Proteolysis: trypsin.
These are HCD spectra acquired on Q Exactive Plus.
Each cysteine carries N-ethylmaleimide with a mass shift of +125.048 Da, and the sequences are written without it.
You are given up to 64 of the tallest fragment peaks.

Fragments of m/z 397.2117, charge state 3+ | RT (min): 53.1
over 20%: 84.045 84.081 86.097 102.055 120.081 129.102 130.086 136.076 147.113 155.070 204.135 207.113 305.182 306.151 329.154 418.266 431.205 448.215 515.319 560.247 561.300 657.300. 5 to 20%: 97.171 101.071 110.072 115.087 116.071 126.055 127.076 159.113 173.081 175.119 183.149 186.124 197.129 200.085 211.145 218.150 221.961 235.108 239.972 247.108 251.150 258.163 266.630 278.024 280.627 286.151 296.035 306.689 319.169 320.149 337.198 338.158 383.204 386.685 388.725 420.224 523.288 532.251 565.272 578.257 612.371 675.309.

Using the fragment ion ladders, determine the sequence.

The precursor, m/z 397.2117 with charge state 3+, has neutral mass 1188.613 Da.

y series from the C-terminal end, starting value H2O + H+ (19.018):
y1 147.113: +128.095 = K
y2 204.135: +57.022 = G
y3 305.182: +101.047 = T
y4 418.266: +113.084 = L/I
y5 515.319: +97.053 = P
y6 612.371: +97.052 = P
From the last y ion to the intact peptide (MH+): 577.25 = an unread stretch

Starting from a proton (1.007), the b series reads from the N-terminus:
b 578.257: +577.250 = an unread stretch
b 675.309: +97.052 = P

The steps fix [577.250]PPLTGK, where a mass stands for residues that they leave open. L stands for leucine or isoleucine, which have the same mass.

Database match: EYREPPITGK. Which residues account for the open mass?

577.250: EYRE, 577.250 by calculation
Total: 1188.614 Da calculated, 1188.613 Da from the precursor.

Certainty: firm
Peak identities:
147.113,y1
204.135,y2
305.182,y3
418.266,y4
515.319,y5
258.163,y5^2+
612.371,y6
306.689,y6^2+
578.257,b4
675.309,b5
338.158,b5^2+
386.685,b6^2+
129.102,y1-H2O
130.086,y1-NH3
186.124,y2-H2O
431.205,b3-H2O
560.247,b4-H2O
280.627,b4-H2O^2+
657.300,b5-H2O
329.154,b5-H2O^2+
102.055,a1
183.149,PI-CO internal
211.145,PI internal
286.151,RE internal
383.204,REP internal
84.045,immonium E-H2O
84.081,immonium K-NH3
86.097,immonium L/I
136.076,immonium Y